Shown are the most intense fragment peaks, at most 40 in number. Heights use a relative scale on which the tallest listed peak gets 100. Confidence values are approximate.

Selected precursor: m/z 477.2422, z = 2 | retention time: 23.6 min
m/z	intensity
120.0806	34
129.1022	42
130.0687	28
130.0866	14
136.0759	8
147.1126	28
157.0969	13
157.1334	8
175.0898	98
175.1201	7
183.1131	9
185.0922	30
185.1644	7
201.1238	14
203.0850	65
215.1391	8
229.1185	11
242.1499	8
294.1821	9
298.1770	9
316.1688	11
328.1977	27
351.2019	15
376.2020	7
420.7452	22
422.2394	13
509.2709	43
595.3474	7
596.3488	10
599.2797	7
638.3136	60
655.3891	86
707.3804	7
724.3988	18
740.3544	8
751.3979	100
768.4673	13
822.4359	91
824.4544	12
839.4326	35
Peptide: MALESAGFK
Confidence: confident
Mods: none | Formula: C42H68N10O13S | Calculated mass: 952.4688 Da | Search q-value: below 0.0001 | Precursor neutral mass: 952.470 Da | Stretches of unproven order: none
Matched peaks: y1 +K at 147.1126 | y2 +F at 294.1821 | y3 +G at 351.2019 | y4 +A at 422.2394 | y5 +S at 509.2709 | y6 +E at 638.3136 | y7 +L at 751.3979 | y7++ at 376.2020 | y8 +A at 822.4359 | b2 +MA at 203.0850 | b3 +L at 316.1688 | y1-H2O at 129.1022 | y1-NH3 at 130.0866 | a2 at 175.0898 | Imm-F at 120.0806

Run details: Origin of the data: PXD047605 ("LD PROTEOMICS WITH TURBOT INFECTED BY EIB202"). Organism of origin: Scophthalmus maximus. Proteolytic enzyme: trypsin. Acquired on Q Exactive HF with HCD.